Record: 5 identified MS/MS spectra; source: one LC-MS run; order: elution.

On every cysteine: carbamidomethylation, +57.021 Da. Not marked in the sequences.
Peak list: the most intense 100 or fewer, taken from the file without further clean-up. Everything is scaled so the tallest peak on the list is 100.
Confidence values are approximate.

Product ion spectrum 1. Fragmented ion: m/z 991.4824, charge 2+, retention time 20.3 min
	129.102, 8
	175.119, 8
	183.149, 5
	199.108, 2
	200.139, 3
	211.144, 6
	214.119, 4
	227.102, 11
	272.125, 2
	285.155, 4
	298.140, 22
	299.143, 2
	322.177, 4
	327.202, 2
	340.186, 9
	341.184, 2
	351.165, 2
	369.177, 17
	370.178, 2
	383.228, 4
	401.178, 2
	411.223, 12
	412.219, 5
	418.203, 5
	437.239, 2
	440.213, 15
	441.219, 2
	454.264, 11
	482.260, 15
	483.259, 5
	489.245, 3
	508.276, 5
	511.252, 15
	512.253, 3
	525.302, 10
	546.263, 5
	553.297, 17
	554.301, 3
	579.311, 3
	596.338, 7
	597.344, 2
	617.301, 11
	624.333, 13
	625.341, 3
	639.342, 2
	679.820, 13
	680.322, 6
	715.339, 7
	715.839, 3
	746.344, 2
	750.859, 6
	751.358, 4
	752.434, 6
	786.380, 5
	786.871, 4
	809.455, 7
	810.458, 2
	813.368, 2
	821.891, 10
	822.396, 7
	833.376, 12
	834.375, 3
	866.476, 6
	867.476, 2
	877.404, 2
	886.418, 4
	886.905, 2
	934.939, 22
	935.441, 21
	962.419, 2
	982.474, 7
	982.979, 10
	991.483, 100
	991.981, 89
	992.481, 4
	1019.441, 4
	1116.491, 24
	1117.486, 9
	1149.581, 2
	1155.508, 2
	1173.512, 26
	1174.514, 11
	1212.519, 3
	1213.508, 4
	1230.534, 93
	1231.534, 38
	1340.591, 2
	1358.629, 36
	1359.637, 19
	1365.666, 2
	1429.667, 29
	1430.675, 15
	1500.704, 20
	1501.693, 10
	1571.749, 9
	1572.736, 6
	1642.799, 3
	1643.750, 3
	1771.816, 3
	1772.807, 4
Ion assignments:
ion	m/z
y1 +R	175.119
y4 +GGE	418.203
y5 +A	489.245
y6 +G	546.263
y7 +A	617.301
y8 +E	746.344
y9 +S	833.376
y10 +E	962.419
y11 +G	1019.441
y12 +P	1116.491
y13 +G	1173.512
y14 +G	1230.534
y15 +K	1358.629
y15^2	679.820
y16 +A	1429.667
y16^2	715.339
y17 +A	1500.704
y17^2	750.859
y18 +A	1571.749
y18^2	786.380
y19 +A	1642.799
y19^2	821.891
y20 +E	1771.816
y20^2	886.418
y21^2 +P	934.939
b2 +LP	211.144
b3 +E	340.186
b4 +A	411.223
b5 +A	482.260
b6 +A	553.297
b7 +A	624.333
b8 +K	752.434
b9 +G	809.455
b10 +G	866.476
b13 +PGE	1149.581
b15 +SE	1365.666
y4-NH3	401.178
y13-H2O	1155.508
y14-H2O	1212.519
y14-NH3	1213.508
y19-NH3^2	813.368
y20-H2O^2	877.404
b3-H2O	322.177
a2	183.149
a4	383.228
a5	454.264
a6	525.302
a7	596.338
p-H2O^2	982.474
p-NH3^2	982.979
p^2	991.483
internal-PE-CO	199.108
internal-AK	200.139
internal-AAA	214.119
internal-PE	227.102
internal-EAA	272.125
internal-AAAA	285.155
internal-PEA	298.140
internal-PEAA	369.177
internal-PEAAA	440.213
internal-PEAAAA	511.252
internal-PEA 13C	299.143
internal-PEAA 13C	370.178
internal-PEAAA 13C	441.219
b5 13C	483.259
internal-PEAAAA 13C	512.253
b6 13C	554.301
a7 13C	597.344
b7 13C	625.341
y15^2 13C	680.322
y16^2 13C	715.839
y17^2 13C	751.358
b9 13C	810.458
y19^2 13C	822.396
y9 13C	834.375
b10 13C	867.476
y21^2 13C	935.441
p^2 13C	991.981
p^2 13C2	992.481
y12 13C	1117.486
y13 13C	1174.514
y14 13C	1231.534
y15 13C	1359.637
y16 13C	1430.675
y20 13C	1772.807
Shortlist:
1. LPEAAAAKGGPGESEAGAGGER 0.99

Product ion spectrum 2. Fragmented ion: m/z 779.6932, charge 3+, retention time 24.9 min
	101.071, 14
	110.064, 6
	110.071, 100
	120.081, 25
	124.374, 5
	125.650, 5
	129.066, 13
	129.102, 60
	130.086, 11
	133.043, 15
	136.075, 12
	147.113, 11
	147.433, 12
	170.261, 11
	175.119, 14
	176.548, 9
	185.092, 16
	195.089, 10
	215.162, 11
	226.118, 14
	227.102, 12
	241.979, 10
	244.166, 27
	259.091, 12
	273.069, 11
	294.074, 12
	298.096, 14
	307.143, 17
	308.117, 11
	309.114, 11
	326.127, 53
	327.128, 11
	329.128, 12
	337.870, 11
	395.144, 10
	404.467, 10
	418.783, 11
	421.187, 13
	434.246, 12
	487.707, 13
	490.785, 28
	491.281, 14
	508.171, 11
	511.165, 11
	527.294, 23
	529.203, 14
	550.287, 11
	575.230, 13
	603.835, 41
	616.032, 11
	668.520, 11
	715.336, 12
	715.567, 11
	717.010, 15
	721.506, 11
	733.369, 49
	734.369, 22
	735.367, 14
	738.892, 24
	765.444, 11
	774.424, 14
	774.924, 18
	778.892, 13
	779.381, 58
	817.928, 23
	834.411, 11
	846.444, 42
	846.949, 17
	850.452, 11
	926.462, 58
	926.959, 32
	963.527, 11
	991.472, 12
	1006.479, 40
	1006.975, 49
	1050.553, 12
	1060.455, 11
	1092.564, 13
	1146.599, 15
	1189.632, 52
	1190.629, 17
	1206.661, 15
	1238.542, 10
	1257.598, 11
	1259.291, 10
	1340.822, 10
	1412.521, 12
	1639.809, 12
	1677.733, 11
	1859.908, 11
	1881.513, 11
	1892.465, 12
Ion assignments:
ion	m/z
y1 +R	175.119
y5	527.294
y8^2 +SPR	434.246
y9^2 +L	490.785
y11 +PE	1206.661
y11^2	603.835
y14^2 +GNV	738.892
y15^2 +A	774.424
y16^2 +S	817.928
y17^2 +G	846.444
y18^2 +C	926.462
y19^2 +C	1006.479
y20^3 +H	717.010
b3 +MGH	326.127
y8-NH3	850.452
y9-NH3	963.527
y11-NH3	1189.632
b3-H2O	308.117
b10-NH3^2	508.171
internal-AG-CO	101.071
internal-AG	129.066
internal-SP	185.092
internal-GH	195.089
internal-PE	227.102
internal-HC	298.096
H immonium	110.071
C(cam) immonium	133.043
b3 13C	327.128
y15^2 13C	774.924
y17^2 13C	846.949
y18^2 13C	926.959
y19^2 13C	1006.975
y11-NH3 13C	1190.629
Shortlist:
1. MGHCCGSAGNVPELSPRPASPR 0.99

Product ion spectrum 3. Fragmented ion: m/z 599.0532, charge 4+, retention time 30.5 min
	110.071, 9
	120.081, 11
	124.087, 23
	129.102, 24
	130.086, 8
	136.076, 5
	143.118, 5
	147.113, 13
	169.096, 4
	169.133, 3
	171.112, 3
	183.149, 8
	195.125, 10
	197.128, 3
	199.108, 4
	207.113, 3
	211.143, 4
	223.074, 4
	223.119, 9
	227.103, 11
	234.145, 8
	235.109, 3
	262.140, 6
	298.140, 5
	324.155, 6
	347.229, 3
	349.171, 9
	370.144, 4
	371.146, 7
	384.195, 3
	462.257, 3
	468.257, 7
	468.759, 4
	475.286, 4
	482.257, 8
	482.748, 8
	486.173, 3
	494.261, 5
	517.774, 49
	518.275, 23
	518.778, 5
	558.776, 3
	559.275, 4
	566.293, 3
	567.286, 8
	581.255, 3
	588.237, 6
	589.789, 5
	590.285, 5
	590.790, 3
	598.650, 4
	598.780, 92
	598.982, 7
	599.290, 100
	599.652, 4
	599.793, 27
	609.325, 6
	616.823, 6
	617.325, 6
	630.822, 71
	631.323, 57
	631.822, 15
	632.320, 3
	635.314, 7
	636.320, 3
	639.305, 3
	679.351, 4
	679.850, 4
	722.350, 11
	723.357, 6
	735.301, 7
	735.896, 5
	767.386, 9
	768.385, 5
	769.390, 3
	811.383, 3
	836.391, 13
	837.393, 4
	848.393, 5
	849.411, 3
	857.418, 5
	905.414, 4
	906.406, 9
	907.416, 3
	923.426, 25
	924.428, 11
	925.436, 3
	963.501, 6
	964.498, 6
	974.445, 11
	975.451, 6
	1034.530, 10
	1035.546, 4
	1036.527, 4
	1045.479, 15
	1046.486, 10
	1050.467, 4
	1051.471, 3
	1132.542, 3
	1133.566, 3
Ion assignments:
ion	m/z
y1 +K	147.113
y2 +S	234.145
y3 +I	347.229
y4 +Q	475.286
y5 +C	635.314
y6 +S	722.350
y7 +N	836.391
y8 +S	923.426
y9 +L	1036.527
y10 +P	1133.566
y10^2	567.286
b7	767.386
b7^2	384.195
b9 +PV	963.501
b9^2	482.257
b10 +A	1034.530
b10^2	517.774
b11^2 +P	566.293
b12^2 +E	630.822
b13^2 +P	679.351
b14^2 +L	735.896
y1-H2O	129.102
y1-NH3	130.086
y8-H2O	905.414
y8-NH3	906.406
y10-NH3^2	558.776
b3-H2O^2	120.081
internal-VA-CO	143.118
internal-AP	169.096
internal-PV-CO	169.133
internal-VA	171.112
internal-PL-CO	183.149
internal-PV	197.128
internal-PE-CO	199.108
internal-PL	211.143
internal-PE	227.103
internal-APE	298.140
internal-PEP	324.155
internal-PVAPE	494.261
internal-PEHPVA	631.323
H immonium	110.071
b10^2 13C	518.275
b10^2 13C2	518.778
internal-PEHPVA 13C	632.320
y5 13C	636.320
b13^2 13C	679.850
y6 13C	723.357
b7 13C	768.385
b7 13C2	769.390
y7 13C	837.393
y8-NH3 13C	907.416
y8 13C	924.428
y8 13C2	925.436
b9 13C	964.498
Shortlist:
1. KAGFPEHPVAPEPLSNSCQISK 0.99

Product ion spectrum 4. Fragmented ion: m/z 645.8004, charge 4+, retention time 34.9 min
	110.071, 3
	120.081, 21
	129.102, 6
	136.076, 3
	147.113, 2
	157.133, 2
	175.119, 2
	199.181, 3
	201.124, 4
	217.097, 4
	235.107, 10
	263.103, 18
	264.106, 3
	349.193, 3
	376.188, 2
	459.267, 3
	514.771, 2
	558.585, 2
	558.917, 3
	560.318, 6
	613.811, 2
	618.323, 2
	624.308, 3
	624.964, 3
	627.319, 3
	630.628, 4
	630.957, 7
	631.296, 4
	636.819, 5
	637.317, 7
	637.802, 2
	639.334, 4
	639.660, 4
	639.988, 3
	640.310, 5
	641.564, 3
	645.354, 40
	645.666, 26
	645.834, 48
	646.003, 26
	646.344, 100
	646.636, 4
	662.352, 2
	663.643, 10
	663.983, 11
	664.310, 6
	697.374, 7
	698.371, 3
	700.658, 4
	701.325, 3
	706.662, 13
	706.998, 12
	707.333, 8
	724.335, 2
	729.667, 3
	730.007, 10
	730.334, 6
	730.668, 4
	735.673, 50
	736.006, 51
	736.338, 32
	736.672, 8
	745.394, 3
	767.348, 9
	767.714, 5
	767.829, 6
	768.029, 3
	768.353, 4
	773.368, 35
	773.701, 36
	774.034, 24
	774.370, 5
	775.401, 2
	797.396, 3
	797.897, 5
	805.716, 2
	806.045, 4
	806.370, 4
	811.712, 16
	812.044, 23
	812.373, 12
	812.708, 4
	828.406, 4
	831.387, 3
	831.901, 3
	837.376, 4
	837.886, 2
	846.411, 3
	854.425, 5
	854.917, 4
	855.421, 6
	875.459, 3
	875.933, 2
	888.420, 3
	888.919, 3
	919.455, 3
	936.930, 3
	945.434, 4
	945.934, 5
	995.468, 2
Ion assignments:
ion	m/z
y1 +R	175.119
y4 +GQV	459.267
y5 +T	560.318
y6 +H	697.374
y6^2	349.193
y7 +M	828.406
y9^2 +SL	514.771
y13^2	767.348
y14^2 +K	831.387
y15^2 +N	888.420
y16^2 +N	945.434
y16^3	630.628
y17^3 +V	663.643
y18^3 +E	706.662
y19^3 +S	735.673
y20^3 +I	773.368
y21^3 +D	811.712
b2 +FD	263.103
b3 +I	376.188
y16-NH3^2	936.930
b13-H2O^2	767.829
a2	235.107
internal-IS	201.124
H immonium	110.071
F immonium	120.081
b2 13C	264.106
y16^3 13C	630.957
y16^3 13C2	631.296
y17^3 13C	663.983
y6 13C	698.371
y18^3 13C	706.998
y18^3 13C2	707.333
y19^3 13C	736.006
y19^3 13C2	736.338
y19^3 13C3	736.672
y20^3 13C	773.701
y20^3 13C2	774.034
y20^3 13C3	774.370
y21^3 13C	812.044
y21^3 13C2	812.373
y21^3 13C3	812.708
y15^2 13C	888.919
y16^2 13C	945.934
Shortlist:
1. FDISEVNNKSECESLMHTGQVR 0.99

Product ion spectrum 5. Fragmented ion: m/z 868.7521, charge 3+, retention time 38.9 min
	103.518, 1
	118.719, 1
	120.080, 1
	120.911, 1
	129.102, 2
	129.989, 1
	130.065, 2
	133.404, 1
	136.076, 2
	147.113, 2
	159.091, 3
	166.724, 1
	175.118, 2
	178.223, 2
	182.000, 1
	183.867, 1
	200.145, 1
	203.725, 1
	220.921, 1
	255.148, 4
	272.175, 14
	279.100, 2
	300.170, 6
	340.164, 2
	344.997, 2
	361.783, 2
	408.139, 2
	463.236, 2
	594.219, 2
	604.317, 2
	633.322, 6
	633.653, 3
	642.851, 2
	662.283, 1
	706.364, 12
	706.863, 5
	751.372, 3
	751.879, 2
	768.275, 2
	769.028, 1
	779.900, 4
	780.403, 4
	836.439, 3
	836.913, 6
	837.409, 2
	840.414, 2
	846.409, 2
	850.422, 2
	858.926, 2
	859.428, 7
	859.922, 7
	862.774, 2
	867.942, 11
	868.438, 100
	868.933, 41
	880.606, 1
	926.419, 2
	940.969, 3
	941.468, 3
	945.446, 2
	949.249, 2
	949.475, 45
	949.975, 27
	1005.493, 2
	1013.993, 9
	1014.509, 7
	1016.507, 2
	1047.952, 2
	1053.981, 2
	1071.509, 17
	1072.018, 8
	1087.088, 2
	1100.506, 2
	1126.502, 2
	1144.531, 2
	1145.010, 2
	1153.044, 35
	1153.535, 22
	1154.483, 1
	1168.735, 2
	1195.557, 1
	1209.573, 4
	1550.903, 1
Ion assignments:
ion	m/z
y1 +R	175.118
y2 +P	272.175
y13^2	706.364
y14^2 +F	779.900
y15^2 +N	836.913
y17^2 +PQ	949.475
y18^2 +E	1013.993
y19^2 +D	1071.509
y20^2 +Y	1153.044
y20^3	769.028
y21^2 +I	1209.573
b2 +WI	300.170
b3 +Y	463.236
y2-NH3	255.148
y17-NH3^2	940.969
y18-NH3^2	1005.493
y20-NH3^2	1144.531
internal-YD	279.100
internal-YDE	408.139
F immonium	120.080
Y immonium	136.076
W immonium	159.091
y13^2 13C	706.863
y14^2 13C	780.403
y15^2 13C	837.409
y17-NH3^2 13C	941.468
y17^2 13C	949.975
y19^2 13C	1072.018
Shortlist:
1. WIYDEPQNFPNSGMQRAVQAPR 0.90

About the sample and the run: Sample conditions: run type: standard. Fragmented using HCD. Source: synthetic peptides.